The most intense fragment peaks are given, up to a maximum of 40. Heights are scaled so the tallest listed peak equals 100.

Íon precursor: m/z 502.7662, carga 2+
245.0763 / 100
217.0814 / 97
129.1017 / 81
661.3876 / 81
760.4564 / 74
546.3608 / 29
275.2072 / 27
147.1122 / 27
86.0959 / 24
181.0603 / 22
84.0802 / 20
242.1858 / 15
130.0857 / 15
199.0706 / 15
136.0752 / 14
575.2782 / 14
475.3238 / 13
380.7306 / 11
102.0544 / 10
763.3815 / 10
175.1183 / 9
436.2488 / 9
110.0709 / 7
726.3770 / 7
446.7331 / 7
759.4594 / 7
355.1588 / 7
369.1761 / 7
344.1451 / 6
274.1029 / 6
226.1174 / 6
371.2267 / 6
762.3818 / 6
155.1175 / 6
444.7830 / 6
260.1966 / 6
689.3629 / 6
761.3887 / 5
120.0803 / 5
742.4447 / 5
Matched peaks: 147.1122: y1 +K, 275.2072: y2 +K, 475.3238: y4 +SI, 546.3608: y5 +A, 661.3876: y6 +D, 760.4564: y7 +V, 380.7306: y7++, 245.0763: b2 +DE, 344.1451: b3 +V, 129.1017: y1-H2O, 130.0857: y1-NH3, 742.4447: y7-H2O, 436.2488: y8-H2O++, 217.0814: a2, 242.1858: internal-IK, 274.1029: internal-DAS, 84.0802: immonium K-NH3, 86.0959: immonium L/I, 102.0544: immonium E
Best match: DEVDASIKK
Confidence: very strong, 99%
Precursor error: -0.7 ppm
Intensity explained: 79%
Bonds covered: 6 of 8
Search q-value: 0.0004
Observed mass: 1003.518 Da
Stretches of unproven order: D1-E2, S6-I7

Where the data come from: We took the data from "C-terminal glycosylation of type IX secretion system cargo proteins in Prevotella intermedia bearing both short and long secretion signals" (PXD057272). The sample material stems from Prevotella intermedia ATCC 25611 = DSM 20706. Enzyme: trypsin. MS/MS acquired on Orbitrap Fusion Lumos.